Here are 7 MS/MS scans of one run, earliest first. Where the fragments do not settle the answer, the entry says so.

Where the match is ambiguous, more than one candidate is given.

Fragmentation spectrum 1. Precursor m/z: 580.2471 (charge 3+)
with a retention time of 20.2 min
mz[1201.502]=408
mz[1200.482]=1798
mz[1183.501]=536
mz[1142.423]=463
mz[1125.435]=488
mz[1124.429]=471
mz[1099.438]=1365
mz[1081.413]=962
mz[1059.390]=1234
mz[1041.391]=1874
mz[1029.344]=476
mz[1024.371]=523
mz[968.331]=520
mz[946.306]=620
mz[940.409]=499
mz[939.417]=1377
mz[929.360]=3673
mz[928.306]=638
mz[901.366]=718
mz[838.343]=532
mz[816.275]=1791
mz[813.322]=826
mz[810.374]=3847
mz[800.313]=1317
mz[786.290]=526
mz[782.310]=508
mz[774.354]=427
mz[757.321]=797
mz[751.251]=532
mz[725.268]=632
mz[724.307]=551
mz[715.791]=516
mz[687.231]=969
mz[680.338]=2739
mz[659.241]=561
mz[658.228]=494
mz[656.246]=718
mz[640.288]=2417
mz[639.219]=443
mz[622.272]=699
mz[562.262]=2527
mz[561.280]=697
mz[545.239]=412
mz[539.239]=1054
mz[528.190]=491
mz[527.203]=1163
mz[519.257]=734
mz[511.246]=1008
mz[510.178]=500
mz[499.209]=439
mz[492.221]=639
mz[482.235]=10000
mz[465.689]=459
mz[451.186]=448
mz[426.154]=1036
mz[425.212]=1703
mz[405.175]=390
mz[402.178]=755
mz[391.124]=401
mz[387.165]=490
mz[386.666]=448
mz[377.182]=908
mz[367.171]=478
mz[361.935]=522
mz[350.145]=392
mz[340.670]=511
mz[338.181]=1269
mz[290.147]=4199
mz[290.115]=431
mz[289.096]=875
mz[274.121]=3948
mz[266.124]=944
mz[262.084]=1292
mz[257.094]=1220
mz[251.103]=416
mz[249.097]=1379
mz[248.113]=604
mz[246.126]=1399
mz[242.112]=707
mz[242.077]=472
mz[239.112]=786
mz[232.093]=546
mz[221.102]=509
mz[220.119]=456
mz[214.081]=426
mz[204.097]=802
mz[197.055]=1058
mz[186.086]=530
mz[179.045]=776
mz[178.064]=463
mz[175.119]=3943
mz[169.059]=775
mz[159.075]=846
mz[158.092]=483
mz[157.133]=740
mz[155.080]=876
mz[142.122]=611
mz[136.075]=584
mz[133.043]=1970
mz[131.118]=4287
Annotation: nothing assigned
Likeliest peptide: unknown
Observed mass: 1737.719 Da

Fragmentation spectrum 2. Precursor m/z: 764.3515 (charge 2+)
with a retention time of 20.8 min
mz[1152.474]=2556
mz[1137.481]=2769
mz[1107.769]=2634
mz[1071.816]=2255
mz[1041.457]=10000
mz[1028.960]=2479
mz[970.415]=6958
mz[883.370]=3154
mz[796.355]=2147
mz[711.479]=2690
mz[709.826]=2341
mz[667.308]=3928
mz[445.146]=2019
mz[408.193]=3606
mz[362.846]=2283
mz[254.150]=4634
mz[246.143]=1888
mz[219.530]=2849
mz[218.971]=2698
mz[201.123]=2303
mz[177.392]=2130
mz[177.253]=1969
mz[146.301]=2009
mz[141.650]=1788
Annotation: 201.12 [int SL] | 254.15 [b3-H2O+] | 408.19 [y3+] | 667.31 [y6+] | 796.36 [y7+] | 970.42 [y9+] | 1041.46 [y10+] | 1152.47 [y11-NH3+]
Likeliest peptide: ASLSQASSEGTTTC(+57.02)K, 0.90
Matched intensity: 49%
Observed mass: 1526.688 Da

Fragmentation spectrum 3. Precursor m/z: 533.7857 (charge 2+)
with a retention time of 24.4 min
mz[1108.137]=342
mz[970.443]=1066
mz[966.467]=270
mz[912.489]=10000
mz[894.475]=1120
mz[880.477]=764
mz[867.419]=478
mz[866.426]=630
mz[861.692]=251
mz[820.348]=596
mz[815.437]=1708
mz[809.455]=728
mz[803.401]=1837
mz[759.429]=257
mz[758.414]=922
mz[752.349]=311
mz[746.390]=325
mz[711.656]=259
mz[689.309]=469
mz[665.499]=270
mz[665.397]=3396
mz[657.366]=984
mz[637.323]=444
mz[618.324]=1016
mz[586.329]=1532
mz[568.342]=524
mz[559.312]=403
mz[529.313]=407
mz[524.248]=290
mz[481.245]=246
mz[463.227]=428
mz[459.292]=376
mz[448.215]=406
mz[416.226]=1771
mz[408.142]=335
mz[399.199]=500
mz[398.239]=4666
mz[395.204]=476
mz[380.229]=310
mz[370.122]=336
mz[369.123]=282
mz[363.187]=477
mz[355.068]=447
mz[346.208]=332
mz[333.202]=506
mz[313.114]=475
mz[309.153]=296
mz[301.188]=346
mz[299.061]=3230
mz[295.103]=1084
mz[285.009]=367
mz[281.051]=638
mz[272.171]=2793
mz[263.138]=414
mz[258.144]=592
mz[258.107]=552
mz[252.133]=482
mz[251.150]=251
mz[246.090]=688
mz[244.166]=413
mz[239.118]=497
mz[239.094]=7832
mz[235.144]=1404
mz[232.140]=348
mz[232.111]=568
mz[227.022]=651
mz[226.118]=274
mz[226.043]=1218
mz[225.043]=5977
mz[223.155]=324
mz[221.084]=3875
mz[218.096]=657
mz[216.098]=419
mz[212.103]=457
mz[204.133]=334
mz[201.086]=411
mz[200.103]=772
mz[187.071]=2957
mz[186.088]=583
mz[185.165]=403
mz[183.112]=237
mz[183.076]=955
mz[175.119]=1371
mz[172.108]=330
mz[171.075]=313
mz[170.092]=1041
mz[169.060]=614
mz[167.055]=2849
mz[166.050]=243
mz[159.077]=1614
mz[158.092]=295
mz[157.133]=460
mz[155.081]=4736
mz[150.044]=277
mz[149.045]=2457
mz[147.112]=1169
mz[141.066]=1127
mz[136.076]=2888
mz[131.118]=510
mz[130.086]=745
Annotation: 155.08 [b2+] | 158.09 [y1-NH3+] | 175.12 [y1+] | 252.13 [b3+] | 309.15 [b4+] | 399.20 [y4-NH3+] | 416.23 [y4+] | 463.23 [b6-H2O+] | 481.25 [b6+] | 529.31 [y5+] | 586.33 [y6+] | 657.37 [y7+] | 746.39 [b9-H2O+] | 758.41 [y8+] | 803.40 [b10-H2O+] | 815.44 [y9+] | 894.48 [y10-H2O+] | 912.49 [y10+]
Likeliest peptide: GPPGTAGIP(+15.99)GAR, 0.70
Observed mass: 1065.557 Da

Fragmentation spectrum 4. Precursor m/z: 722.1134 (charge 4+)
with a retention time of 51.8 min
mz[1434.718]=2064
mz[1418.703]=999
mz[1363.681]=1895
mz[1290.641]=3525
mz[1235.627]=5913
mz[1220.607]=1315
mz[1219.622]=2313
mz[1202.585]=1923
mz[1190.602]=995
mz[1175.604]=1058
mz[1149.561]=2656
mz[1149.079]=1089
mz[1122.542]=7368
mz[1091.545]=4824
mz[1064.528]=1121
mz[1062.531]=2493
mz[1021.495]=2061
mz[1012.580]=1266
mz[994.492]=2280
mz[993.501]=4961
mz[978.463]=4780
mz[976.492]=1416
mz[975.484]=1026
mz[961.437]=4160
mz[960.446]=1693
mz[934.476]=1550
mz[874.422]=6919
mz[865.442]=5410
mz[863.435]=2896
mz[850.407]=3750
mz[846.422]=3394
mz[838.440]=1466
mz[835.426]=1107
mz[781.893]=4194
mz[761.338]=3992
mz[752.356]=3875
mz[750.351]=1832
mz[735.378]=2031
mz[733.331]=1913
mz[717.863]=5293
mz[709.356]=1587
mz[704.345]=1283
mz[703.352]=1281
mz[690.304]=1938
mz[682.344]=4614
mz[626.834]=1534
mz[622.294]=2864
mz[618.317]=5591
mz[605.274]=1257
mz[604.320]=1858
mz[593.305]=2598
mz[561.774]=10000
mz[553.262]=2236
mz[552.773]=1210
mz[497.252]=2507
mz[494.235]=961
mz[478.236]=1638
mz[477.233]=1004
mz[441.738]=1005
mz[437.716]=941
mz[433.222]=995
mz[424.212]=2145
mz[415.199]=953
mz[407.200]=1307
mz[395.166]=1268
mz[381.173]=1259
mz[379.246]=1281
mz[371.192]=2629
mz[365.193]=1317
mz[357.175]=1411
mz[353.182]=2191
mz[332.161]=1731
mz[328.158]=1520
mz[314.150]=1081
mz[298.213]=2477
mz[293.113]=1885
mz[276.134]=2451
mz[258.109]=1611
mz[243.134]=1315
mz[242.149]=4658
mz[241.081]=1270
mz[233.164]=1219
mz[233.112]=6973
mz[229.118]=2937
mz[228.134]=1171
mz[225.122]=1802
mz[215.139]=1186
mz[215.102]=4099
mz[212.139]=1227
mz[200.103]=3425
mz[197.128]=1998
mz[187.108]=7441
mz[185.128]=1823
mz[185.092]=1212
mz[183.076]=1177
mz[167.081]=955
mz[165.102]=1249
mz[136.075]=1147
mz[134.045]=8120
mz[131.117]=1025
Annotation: 134.05 [y1+] | 215.10 [y2-H2O+] | 233.11 [y2+] | 353.18 [int EIQ-H2O] | 357.18 [int QID] | 365.19 [int QHV] | 371.19 [int EIQ] | 379.25 [b3+] | 395.17 [int EQH] | 424.21 [b7-H2O++] | 433.22 [b7++] | 477.23 [y8++] | 494.24 [int EQHV] | 497.25 [b8++] | 552.77 [b9-H2O++] | 553.26 [b9-NH3++] | 561.77 [b9++] | 618.32 [b10++] | 682.34 [b11++] | 709.36 [b12-NH3++] | 717.86 [b12++] | 752.36 [b6+] | 781.89 [b13++] | 838.44 [b14++] | 865.44 [b7+] | 975.48 [b8-H2O+] | 993.50 [b8+] | 1122.54 [b9+] | 1149.08 [b19++] | 1235.63 [b10+] | 1363.68 [b11+] | 1434.72 [b12+]
Likeliest peptide: KLHDEEIQELQAQIQEQHVQIDVD, 0.99
Matched intensity: 43%
Observed mass: 2884.424 Da

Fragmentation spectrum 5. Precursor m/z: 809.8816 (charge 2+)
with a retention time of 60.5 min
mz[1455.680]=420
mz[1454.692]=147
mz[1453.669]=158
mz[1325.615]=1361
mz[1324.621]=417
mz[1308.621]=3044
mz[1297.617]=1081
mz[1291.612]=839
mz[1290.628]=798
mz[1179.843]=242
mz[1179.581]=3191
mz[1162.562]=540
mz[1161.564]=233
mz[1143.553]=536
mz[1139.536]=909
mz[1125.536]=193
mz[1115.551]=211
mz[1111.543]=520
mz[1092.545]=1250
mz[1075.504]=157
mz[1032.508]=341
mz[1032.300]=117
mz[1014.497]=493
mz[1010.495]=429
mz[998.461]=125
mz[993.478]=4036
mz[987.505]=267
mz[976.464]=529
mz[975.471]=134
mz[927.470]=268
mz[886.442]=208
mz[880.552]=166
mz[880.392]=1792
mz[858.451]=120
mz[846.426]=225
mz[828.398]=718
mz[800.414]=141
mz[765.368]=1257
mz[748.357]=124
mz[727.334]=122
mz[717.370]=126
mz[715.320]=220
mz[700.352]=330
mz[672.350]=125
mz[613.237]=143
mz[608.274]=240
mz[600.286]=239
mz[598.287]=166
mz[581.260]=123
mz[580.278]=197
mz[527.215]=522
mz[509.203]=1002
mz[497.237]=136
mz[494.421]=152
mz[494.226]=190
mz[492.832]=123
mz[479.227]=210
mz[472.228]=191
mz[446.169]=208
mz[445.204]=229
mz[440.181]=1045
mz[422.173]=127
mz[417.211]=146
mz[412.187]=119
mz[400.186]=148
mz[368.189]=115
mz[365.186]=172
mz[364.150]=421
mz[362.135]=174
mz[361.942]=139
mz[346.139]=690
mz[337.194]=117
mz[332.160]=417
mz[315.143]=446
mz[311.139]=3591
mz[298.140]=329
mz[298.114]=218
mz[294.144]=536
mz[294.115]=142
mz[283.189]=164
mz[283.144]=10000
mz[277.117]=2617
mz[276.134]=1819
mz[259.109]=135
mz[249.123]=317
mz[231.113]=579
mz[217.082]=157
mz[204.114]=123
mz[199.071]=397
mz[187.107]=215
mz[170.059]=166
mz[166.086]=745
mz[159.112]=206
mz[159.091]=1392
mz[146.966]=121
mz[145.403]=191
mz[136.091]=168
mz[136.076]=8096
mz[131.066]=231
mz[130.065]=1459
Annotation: 136.08 [imm. Y] | 159.09 [imm. W] | 159.11 [int SV-CO] | 166.09 [y1+] | 187.11 [int SV] | 199.07 [int ES-H2O] | 217.08 [int ES] | 276.13 [y2-H2O+] | 277.12 [y2-NH3+] | 283.14 [a2+] | 294.14 [y2+] | 311.14 [b2+] | 315.14 [int WQ] | 346.14 [int FES-H2O] | 364.15 [int FES] | 412.19 [a3+] | 422.17 [b3-H2O+] | 440.18 [b3+] | 472.23 [int REW] | 497.24 [y7++] | 509.20 [b4-H2O+] | 527.22 [b4+] | 600.29 [int REWQ] | 608.27 [b5-H2O+] | 727.33 [b11++] | 765.37 [y5+] | 880.39 [y6+] | 975.47 [y7-H2O+] | 993.48 [y7+] | 1010.50 [b8+] | 1092.55 [y8+] | 1111.54 [a9+] | 1139.54 [b9+] | 1161.56 [y9-H2O+] | 1162.56 [y9-NH3+] | 1179.58 [y9+] | 1297.62 [a10+] | 1308.62 [y10+] | 1325.62 [b10+] | 1453.67 [b11+] | 1455.68 [y11+]
Likeliest peptide: YFESVLDREWQF, 0.99
Matched intensity: 78%
Observed mass: 1617.749 Da

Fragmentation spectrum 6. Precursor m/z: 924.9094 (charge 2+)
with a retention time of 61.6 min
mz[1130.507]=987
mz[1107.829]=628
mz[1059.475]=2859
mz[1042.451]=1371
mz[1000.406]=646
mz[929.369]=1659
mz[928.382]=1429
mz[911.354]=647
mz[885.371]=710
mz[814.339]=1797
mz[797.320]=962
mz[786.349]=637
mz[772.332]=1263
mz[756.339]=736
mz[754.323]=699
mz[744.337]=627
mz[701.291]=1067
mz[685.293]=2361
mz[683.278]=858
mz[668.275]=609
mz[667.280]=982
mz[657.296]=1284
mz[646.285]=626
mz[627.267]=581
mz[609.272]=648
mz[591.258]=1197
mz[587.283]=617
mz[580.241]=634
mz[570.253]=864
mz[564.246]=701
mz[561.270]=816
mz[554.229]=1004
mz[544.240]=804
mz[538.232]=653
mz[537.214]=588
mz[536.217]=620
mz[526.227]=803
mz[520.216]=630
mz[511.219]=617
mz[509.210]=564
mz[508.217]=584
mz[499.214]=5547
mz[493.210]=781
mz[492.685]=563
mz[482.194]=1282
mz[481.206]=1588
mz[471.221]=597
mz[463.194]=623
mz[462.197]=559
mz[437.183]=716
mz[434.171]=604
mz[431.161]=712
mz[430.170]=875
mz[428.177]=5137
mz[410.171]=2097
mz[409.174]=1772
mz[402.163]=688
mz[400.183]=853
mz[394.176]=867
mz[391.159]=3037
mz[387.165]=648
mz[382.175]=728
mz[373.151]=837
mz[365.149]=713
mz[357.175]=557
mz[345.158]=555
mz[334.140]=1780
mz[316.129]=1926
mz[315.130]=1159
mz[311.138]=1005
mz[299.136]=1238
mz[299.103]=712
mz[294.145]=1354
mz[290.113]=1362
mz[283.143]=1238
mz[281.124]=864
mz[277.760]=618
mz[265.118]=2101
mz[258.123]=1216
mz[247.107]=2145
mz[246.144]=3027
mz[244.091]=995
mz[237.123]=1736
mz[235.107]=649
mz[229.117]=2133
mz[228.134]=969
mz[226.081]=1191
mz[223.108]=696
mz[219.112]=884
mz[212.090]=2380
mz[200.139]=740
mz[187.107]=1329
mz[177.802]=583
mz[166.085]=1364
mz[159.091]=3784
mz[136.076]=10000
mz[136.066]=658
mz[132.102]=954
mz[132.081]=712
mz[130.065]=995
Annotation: 132.10 [y1+] | 136.08 [imm. Y] | 159.09 [imm. W] | 228.13 [y2-H2O+] | 229.12 [y2-NH3+] | 246.14 [y2+] | 281.12 [int PSN-H2O] | 290.11 [b3-H2O+] | 299.14 [int PSN] | 315.13 [int NEA] | 357.18 [y3-H2O+] | 382.18 [int YFA] | 387.17 [int EAW] | 391.16 [b4-H2O+] | 402.16 [int SNEA] | 409.17 [b4+] | 428.18 [int PSNE] | 430.17 [int WEN] | 499.21 [int PSNEA] | 544.24 [y4-NH3+] | 554.23 [b5-H2O+] | 561.27 [y4+] | 685.29 [int PSNEAW] | 701.29 [b6-H2O+] | 772.33 [b7-H2O+] | 1042.45 [y9-NH3+] | 1059.48 [y9+] | 1130.51 [y10+]
Likeliest peptide: GSYTYFAPSNEAWENL, 0.90
Matched intensity: 45%
Observed mass: 1847.804 Da

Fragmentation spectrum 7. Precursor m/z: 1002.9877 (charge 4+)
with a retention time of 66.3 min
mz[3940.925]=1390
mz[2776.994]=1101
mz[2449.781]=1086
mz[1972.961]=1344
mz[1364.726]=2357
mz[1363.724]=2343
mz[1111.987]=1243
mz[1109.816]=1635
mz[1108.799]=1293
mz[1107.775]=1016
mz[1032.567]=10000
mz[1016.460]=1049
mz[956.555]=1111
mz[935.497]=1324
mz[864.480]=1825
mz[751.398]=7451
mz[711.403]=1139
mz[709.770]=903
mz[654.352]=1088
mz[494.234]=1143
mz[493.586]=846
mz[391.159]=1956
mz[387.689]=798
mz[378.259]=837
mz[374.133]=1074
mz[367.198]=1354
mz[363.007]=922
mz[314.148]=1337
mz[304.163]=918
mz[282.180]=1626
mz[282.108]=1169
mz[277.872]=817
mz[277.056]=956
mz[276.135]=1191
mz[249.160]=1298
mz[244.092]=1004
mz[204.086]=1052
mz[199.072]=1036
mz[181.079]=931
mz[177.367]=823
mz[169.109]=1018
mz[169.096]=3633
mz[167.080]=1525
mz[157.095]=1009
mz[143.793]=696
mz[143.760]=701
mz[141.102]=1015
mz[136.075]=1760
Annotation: 136.08 [imm. Y] | 249.16 [a2+] | 282.18 [int PAL] | 367.20 [y3+] | 391.16 [int FQD] | 654.35 [y6+] | 751.40 [y7+] | 864.48 [y8+] | 1032.57 [y10+] | 1363.72 [y13+] | 1364.73 [y13+ isotope]
Likeliest peptide: YLNQDYETLRNEC(+57.02)LEAGALFQDPSFPALPSSLGYK selected as M+2, 0.55
Observed mass: 4007.922 Da (M+2 peak)

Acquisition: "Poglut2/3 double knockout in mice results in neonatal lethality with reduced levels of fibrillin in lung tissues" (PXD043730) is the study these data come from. Sample species: Mus musculus. Digestion: trypsin. How were the spectra acquired? On Q Exactive, using HCD.